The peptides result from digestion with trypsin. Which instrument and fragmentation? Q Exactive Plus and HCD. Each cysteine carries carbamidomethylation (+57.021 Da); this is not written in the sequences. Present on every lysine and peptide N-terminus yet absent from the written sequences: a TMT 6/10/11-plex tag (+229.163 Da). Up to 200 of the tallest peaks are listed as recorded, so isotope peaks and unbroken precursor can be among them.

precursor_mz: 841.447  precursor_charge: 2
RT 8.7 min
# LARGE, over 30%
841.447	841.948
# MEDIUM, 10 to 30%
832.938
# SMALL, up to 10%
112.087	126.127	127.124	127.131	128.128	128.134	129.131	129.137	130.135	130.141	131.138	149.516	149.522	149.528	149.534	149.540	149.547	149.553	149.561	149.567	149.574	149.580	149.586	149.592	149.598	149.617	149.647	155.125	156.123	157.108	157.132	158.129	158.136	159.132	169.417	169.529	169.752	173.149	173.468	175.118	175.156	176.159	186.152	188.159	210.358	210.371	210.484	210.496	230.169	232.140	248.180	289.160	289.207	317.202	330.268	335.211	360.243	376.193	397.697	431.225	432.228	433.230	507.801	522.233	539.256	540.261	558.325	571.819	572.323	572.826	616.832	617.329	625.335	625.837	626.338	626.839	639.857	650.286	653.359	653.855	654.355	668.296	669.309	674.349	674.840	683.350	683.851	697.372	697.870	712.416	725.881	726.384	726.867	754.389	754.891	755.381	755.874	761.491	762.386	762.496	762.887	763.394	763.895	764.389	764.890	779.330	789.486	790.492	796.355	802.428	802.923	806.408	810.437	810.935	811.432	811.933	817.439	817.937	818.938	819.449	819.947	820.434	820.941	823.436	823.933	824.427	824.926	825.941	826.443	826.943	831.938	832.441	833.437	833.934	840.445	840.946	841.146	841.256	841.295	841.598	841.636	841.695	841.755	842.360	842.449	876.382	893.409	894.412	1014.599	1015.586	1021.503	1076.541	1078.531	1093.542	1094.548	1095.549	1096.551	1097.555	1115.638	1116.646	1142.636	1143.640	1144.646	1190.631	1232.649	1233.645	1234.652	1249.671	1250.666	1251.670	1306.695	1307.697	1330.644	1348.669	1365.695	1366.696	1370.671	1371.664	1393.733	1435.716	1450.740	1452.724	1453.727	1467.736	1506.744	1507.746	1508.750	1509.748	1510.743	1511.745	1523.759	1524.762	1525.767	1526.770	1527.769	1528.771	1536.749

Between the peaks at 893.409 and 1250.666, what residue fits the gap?
A residue mass of 357.258, that of lysine (K) with a TMT 6/10/11-plex tag, matches the observed gap of 357.257.

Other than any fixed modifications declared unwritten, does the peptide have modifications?
Negative.

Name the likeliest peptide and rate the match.
1. SDKPQEYSGGR, probability 0.99

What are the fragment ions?
841.447 [parent^2+], 832.938 [parent-NH3^2+], 625.837 [y9^2+], 626.338 [y9^2+ M+1], 833.437 [parent-NH3^2+ M+1], 832.441 [parent-H2O^2+], 432.228 [b2], 1250.666 [y9], 893.409 [y8], 126.127 [reporter], 127.131 [reporter], 230.169 [tag ion], 539.256 [y5], 127.124 [reporter], 129.137 [reporter], 789.486 [b3], 1251.670 [y9 M+1], 128.134 [reporter], 130.141 [reporter], 131.138 [reporter], 128.128 [reporter], 1143.640 [b6], 129.131 [reporter], 894.412 [y8 M+1], 175.118 [y1], 761.491 [a3], 754.389 [b10^2+], 653.855 [b7^2+], 1144.646 [b6 M+1], 317.202 [b1], 1233.645 [y9-NH3], 433.230 [b2 M+1], 683.350 [y10^2+], 572.323 [b6^2+], 697.372 [b8^2+], 540.261 [y5 M+1], 683.851 [y10^2+ M+1], 376.193 [y4], 1115.638 [a6], 790.492 [b3 M+1], 1365.695 [y10], 668.296 [y6], 1014.599 [b5], 754.891 [b10^2+ M+1], 725.881 [b9^2+], 833.934 [parent-NH3^2+ M+2], 289.160 [y3], 1366.696 [y10 M+1], 674.840 [y10-NH3^2+], 617.329 [y9-NH3^2+], 112.087 [imm(R-NH3)], 626.839 [y9^2+ M+2], 654.355 [b7^2+ M+1], 697.870 [b8^2+ M+1], 1306.695 [b7], 876.382 [y8-NH3], 796.355 [y7], 1393.733 [b8], 157.108 [y1-H2O], 1307.697 [b7 M+1], 616.832 [y9-H2O^2+], 1234.652 [y9-NH3 M+1], 1348.669 [y10-NH3], 522.233 [y5-NH3], 712.416 [int(KPQE)], 726.384 [b9^2+ M+1], 779.330 [y7-NH3], 1116.646 [a6 M+1], 1232.649 [y9-H2O], 232.140 [y2], 507.801 [b5^2+], 130.135 [reporter], 650.286 [y6-H2O], 572.826 [b6^2+ M+1], 762.496 [a3 M+1], 289.207 [a1], 674.349 [y10-H2O^2+]

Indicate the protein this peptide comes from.
protein disulfide-isomerase (CTHT_0065740, G0SGB6, Chaetomium thermophilum), residues 106 to 116.

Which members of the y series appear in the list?
y1, y2, y3, y4, y5, y6, y7, y8, y9 and y10.